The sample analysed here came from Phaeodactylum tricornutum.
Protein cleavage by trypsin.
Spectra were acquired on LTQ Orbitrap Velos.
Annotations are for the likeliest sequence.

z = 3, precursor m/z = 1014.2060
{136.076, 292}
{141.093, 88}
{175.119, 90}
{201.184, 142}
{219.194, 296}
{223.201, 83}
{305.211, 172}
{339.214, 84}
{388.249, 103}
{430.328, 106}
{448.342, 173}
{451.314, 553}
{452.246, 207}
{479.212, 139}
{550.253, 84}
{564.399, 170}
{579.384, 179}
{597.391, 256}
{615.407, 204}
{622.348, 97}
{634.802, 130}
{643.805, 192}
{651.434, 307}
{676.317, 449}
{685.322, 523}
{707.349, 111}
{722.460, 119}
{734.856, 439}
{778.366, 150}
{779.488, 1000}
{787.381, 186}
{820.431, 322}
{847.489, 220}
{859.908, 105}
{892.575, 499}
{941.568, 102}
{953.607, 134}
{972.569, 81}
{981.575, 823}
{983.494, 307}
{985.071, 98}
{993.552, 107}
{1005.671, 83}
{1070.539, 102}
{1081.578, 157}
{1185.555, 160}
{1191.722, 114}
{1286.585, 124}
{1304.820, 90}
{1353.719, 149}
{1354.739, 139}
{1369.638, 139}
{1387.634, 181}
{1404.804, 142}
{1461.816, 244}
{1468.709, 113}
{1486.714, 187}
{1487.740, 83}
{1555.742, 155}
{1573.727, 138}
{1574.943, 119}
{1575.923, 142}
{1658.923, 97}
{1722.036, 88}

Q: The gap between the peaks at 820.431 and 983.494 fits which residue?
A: Taking the difference yields 163.063, in agreement with tyrosine (Y), residue mass 163.063.

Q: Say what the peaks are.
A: {"451.314": "y1 +K[+304.2054]", "564.399": "y2 +I", "651.434": "y3 +S", "722.460": "y4 +A", "779.488": "y5 +G", "892.575": "y6 +L", "1005.671": "y7 +I", "1191.722": "y9 +DA", "1304.820": "y10 +L", "707.349": "b4", "820.431": "b5 +I", "983.494": "b6 +Y", "1070.539": "b7 +S", "1185.555": "b8 +D", "1286.585": "b9 +T", "1387.634": "b10 +T", "1486.714": "b11 +V", "1573.727": "b12 +S", "1369.638": "b10-H2O", "1468.709": "b11-H2O", "1555.742": "b12-H2O", "479.212": "internal IYSD", "136.076": "Imm-Y", "305.211": "intact tag"}

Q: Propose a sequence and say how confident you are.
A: [+304.2054]-EGSEIYSDTTVSYLDAILGASIK[+304.2054]
Assignment confidence: confident, 99%